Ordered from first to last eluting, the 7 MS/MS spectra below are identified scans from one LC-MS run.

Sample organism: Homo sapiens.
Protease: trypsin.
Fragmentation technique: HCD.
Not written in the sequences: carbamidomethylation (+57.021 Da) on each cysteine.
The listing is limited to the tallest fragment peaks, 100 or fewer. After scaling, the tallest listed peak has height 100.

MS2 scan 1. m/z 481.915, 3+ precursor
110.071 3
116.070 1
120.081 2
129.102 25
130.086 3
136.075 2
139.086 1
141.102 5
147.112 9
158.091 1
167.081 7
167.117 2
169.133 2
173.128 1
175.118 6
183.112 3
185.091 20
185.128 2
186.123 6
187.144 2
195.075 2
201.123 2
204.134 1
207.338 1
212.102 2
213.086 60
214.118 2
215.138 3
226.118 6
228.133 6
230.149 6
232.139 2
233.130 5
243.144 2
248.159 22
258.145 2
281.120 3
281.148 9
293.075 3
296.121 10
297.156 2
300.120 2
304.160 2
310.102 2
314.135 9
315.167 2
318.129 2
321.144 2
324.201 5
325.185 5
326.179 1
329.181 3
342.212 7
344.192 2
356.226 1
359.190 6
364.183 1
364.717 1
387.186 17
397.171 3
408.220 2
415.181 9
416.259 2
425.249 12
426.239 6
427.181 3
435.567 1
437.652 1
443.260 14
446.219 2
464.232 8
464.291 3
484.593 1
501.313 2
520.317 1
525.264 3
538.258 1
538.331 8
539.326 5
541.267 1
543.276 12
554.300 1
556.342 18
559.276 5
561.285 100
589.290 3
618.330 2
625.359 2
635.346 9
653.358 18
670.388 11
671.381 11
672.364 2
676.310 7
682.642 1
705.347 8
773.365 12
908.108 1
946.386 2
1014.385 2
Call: KNVTLN[Deamidated]PDPSETK (confidence 0.90); or KNVTLNPDPSETK selected as M+1 (confidence 0.10)
The 1 Da shift has two readings: isotope or deamidation.
Formula: C61H102N16O24
Monoisotopic mass: 1442.7253 Da
Share of listed intensity explained: 75%
Species: Homo sapiens
Peak annotations (top candidate): [(147.11, "y1"), (248.16, "y2"), (464.23, "y4"), (561.29, "y5"), (281.15, "y5++"), (676.31, "y6"), (773.37, "y7"), (387.19, "y7++"), (243.14, "b2"), (342.21, "b3"), (443.26, "b4"), (556.34, "b5"), (129.10, "y1-H2O"), (130.09, "y1-NH3"), (230.15, "y2-H2O"), (116.07, "y2-NH3++"), (359.19, "y3-H2O"), (446.22, "y4-H2O"), (543.28, "y5-H2O"), (226.12, "b2-NH3"), (324.20, "b3-H2O"), (325.19, "b3-NH3"), (425.25, "b4-H2O"), (538.33, "b5-H2O"), (653.36, "b6-H2O"), (525.26, "b10-H2O++"), (167.08, "int(PS-H2O)"), (173.13, "int(VT-CO)"), (183.11, "int(VT-H2O)"), (185.09, "int(PS)"), (186.12, "int(NV-CO)"), (187.14, "int(TL-CO)"), (201.12, "int(VT)"), (213.09, "int(N[Deamidated]P)"), (214.12, "int(NV)"), (215.14, "int(TL)"), (296.12, "int(PSE-H2O)"), (297.16, "int(NVT-H2O)"), (300.12, "int(DPS)"), (314.14, "int(PSE)"), (315.17, "int(NVT)"), (318.13, "int(SET)"), (397.17, "int(PDPS)"), (415.18, "int(PSET)")]

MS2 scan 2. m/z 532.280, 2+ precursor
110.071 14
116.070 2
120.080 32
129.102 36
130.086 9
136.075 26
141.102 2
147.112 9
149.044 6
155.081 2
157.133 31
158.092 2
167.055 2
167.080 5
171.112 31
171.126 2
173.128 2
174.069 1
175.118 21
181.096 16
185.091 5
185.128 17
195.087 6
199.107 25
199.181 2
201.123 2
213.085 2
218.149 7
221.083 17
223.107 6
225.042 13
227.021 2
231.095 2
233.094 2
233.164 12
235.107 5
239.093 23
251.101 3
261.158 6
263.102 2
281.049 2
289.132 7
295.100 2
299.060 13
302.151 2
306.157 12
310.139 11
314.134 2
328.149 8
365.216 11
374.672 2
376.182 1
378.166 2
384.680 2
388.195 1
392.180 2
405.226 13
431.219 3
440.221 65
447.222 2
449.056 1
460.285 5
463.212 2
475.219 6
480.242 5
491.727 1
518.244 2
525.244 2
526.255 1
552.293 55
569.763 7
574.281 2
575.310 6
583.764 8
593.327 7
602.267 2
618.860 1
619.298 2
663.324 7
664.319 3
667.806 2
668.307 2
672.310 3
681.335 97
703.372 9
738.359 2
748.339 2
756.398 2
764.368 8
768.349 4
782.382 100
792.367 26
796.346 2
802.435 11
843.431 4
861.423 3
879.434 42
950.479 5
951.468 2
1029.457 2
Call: IAPTEFVMR (confidence 0.99)
Formula: C48H78N12O13S
Monoisotopic mass: 1062.5532 Da
Share of listed intensity explained: 62%
Species: Homo sapiens
Peak annotations: [(175.12, "y1"), (306.16, "y2"), (405.23, "y3"), (552.29, "y4"), (681.34, "y5"), (782.38, "y6"), (879.43, "y7"), (440.22, "y7++"), (950.48, "y8"), (185.13, "b2"), (158.09, "y1-NH3"), (289.13, "y2-NH3"), (388.20, "y3-NH3"), (663.32, "y5-H2O"), (764.37, "y6-H2O"), (861.42, "y7-H2O"), (431.22, "y7-H2O++"), (365.22, "b4-H2O"), (157.13, "a2"), (171.11, "int(PT-CO)"), (181.10, "int(PT-H2O)"), (199.11, "int(PT)"), (213.09, "int(TE-H2O)"), (231.10, "int(TE)"), (310.14, "int(PTE-H2O)"), (328.15, "int(PTE)"), (376.18, "int(EFV)"), (378.17, "int(TEF)"), (475.22, "int(PTEF)"), (574.28, "int(PTEFV)"), (120.08, "imm. F")]

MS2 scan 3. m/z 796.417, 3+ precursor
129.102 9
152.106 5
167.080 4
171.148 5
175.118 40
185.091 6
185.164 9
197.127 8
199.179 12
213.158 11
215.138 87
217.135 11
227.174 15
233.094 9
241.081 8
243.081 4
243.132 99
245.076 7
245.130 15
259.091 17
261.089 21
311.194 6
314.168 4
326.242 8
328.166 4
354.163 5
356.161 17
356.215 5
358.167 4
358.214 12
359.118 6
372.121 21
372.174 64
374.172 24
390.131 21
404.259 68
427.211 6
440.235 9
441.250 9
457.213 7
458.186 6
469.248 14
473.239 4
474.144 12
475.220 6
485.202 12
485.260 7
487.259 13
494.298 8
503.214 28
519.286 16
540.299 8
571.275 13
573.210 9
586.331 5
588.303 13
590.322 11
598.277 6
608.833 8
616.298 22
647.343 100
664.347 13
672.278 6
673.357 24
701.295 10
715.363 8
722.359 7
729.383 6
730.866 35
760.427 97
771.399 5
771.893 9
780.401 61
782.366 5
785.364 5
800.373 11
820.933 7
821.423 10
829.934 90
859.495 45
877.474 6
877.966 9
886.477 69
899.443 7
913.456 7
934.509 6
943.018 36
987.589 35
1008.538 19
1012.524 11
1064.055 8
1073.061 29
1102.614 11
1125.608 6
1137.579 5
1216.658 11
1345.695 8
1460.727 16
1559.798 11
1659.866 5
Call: LEEMLIVVDENDKVIGADTKR (confidence 0.99)
Formula: C102H175N27O36S
Monoisotopic mass: 2386.2414 Da
Share of listed intensity explained: 87%
Species: Homo sapiens
Peak annotations: [(175.12, "y1"), (404.26, "y3"), (519.29, "y4"), (590.32, "y5"), (647.34, "y6"), (760.43, "y7"), (859.50, "y8"), (987.59, "y9"), (494.30, "y9++"), (1102.61, "y10"), (1216.66, "y11"), (608.83, "y11++"), (1345.70, "y12"), (673.36, "y12++"), (1460.73, "y13"), (730.87, "y13++"), (1559.80, "y14"), (780.40, "y14++"), (829.93, "y15++"), (886.48, "y16++"), (943.02, "y17++"), (1008.54, "y18++"), (1073.06, "y19++"), (1137.58, "y20++"), (243.13, "b2"), (372.17, "b3"), (503.21, "b4"), (616.30, "b5"), (729.38, "b6"), (664.35, "y12-H2O++"), (722.36, "y13-NH3++"), (771.40, "y14-H2O++"), (771.89, "y14-NH3++"), (820.93, "y15-H2O++"), (821.42, "y15-NH3++"), (877.47, "y16-H2O++"), (877.97, "y16-NH3++"), (934.51, "y17-NH3++"), (1064.06, "y19-H2O++"), (354.16, "b3-H2O"), (485.20, "b4-H2O"), (215.14, "a2"), (475.22, "a4"), (588.30, "a5"), (185.16, "int(IV-CO)"), (199.18, "int(LI-CO)"), (213.16, "int(IV)"), (217.14, "int(ML-CO)"), (227.17, "int(LI)"), (233.09, "int(EM-CO)"), (241.08, "int(EE-H2O)"), (243.08, "int(EM-H2O)"), (245.08, "int(DE)"), (245.13, "int(ML)"), (259.09, "int(EE)"), (261.09, "int(EM)"), (314.17, "int(VVD)"), (326.24, "int(LIV)"), (356.16, "int(EML-H2O)"), (358.21, "int(MLI)"), (359.12, "int(DEN)"), (372.12, "int(EEM-H2O)"), (374.17, "int(EML)"), (390.13, "int(EEM)"), (458.19, "int(VDEN)"), (474.14, "int(DEND)"), (487.26, "int(EMLI)")]

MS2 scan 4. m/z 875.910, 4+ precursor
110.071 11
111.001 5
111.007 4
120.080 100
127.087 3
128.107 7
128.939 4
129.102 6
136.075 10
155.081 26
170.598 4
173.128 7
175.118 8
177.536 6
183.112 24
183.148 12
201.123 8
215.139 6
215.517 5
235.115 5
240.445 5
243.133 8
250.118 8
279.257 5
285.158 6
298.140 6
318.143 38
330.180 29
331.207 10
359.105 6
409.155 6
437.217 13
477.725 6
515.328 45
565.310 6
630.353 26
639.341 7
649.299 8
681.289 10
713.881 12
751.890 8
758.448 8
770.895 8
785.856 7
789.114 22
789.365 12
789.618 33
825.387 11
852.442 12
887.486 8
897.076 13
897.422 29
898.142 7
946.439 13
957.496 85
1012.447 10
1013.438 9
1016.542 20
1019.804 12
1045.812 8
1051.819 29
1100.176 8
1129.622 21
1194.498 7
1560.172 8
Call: VTFPGYFTDSCSSHPLYNPAELEEKDAIGVR selected as M+1 (confidence 0.90)
Formula: C156H231N39O51S
Monoisotopic mass: 3498.6402 Da
Share of listed intensity explained: 60%
Species: Homo sapiens
Peak annotations: [(175.12, "y1"), (331.21, "y3"), (515.33, "y5"), (630.35, "y6"), (758.45, "y7"), (887.49, "y8"), (1016.54, "y9"), (1129.62, "y10"), (565.31, "y10++"), (713.88, "y13++"), (770.90, "y14++"), (852.44, "y15++"), (957.50, "y17++"), (201.12, "b2"), (183.11, "b2-H2O"), (330.18, "b3-H2O"), (173.13, "a2"), (127.09, "int(PG-CO)"), (155.08, "int(PG)"), (215.14, "int(EL-CO)"), (243.13, "int(EL)"), (298.14, "int(PAE)"), (318.14, "int(PGY)"), (681.29, "int(PGYFTD)"), (110.07, "imm. H"), (120.08, "imm. F"), (136.08, "imm. Y")]

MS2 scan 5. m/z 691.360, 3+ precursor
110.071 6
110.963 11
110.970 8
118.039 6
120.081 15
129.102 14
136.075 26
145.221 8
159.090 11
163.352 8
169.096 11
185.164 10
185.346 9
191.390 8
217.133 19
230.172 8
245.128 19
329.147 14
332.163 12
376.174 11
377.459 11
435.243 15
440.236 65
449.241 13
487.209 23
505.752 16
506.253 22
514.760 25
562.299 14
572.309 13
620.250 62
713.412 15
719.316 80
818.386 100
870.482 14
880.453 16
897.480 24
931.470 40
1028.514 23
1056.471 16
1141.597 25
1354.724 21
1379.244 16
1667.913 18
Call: QLQRLEEMLIVVDENDK (confidence 0.90)
Formula: C88H150N24O31S
Monoisotopic mass: 2071.0620 Da
Share of listed intensity explained: 59%
Species: Homo sapiens
Peak annotations: [(620.25, "y5"), (719.32, "y6"), (818.39, "y7"), (931.47, "y8"), (897.48, "b7"), (449.24, "b7++"), (1028.51, "b8"), (514.76, "b8++"), (1141.60, "b9"), (129.10, "y1-H2O"), (487.21, "y4-H2O"), (880.45, "b7-NH3"), (440.24, "b7-H2O++"), (505.75, "b8-H2O++"), (562.30, "b9-H2O++")]

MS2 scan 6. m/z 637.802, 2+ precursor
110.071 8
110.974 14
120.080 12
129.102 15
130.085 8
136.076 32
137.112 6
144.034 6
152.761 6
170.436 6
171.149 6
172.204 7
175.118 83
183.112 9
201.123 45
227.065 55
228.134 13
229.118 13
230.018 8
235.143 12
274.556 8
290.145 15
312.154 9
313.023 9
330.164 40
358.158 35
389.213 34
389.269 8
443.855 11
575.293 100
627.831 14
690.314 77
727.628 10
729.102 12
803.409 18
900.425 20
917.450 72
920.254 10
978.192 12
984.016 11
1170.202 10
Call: [Acetyl]-SDINLDWVDR (confidence 0.99)
Formula: C55H83N15O20
Monoisotopic mass: 1273.5939 Da
Share of listed intensity explained: 69%
Species: Homo sapiens
Peak annotations: [(175.12, "y1"), (290.15, "y2"), (389.21, "y3"), (575.29, "y4"), (690.31, "y5"), (803.41, "y6"), (917.45, "y7"), (358.16, "b3"), (900.43, "y7-NH3"), (227.07, "b2-H2O"), (330.16, "a3"), (201.12, "int(DI-CO)"), (228.13, "int(IN)"), (229.12, "int(DI)")]

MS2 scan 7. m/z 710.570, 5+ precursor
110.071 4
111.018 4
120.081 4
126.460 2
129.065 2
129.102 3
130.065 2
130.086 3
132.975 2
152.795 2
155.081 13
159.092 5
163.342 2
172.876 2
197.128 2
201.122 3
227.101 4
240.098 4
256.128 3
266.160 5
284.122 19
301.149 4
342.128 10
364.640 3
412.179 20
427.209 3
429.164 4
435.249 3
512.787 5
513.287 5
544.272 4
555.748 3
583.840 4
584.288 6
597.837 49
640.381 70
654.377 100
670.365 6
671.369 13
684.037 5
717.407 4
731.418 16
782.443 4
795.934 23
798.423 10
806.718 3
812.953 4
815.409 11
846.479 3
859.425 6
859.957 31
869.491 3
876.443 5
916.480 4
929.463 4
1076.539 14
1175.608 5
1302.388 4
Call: AAQRRLQAELGIPGEQISPEDIVFMTIYHHK selected as M+1 (confidence 0.85); or AAQRRLQAELGIPGEQ[Deamidated]ISPEDIVFMTIYHHK (confidence 0.05)
The 1 Da shift has two readings: isotope or deamidation.
Formula: C158H251N45O46S
Monoisotopic mass: 3546.8406 Da
Share of listed intensity explained: 66%
Species: Homo sapiens
Peak annotations (top candidate): [(584.29, "y4"), (798.42, "y6"), (929.46, "y7"), (1076.54, "y8"), (1175.61, "y9"), (815.41, "y13++"), (512.79, "b9++"), (597.84, "b11++"), (654.38, "b12++"), (731.42, "b14++"), (795.93, "b15++"), (859.96, "b16++"), (129.10, "y1-H2O"), (130.09, "y1-NH3"), (266.16, "y2-H2O"), (155.08, "int(PG)"), (201.12, "int(IS)"), (227.10, "int(PE)"), (284.12, "int(PGE)"), (342.13, "int(PED)"), (412.18, "int(PGEQ)"), (110.07, "imm. H"), (120.08, "imm. F"), (513.29, "b9++ isotope")]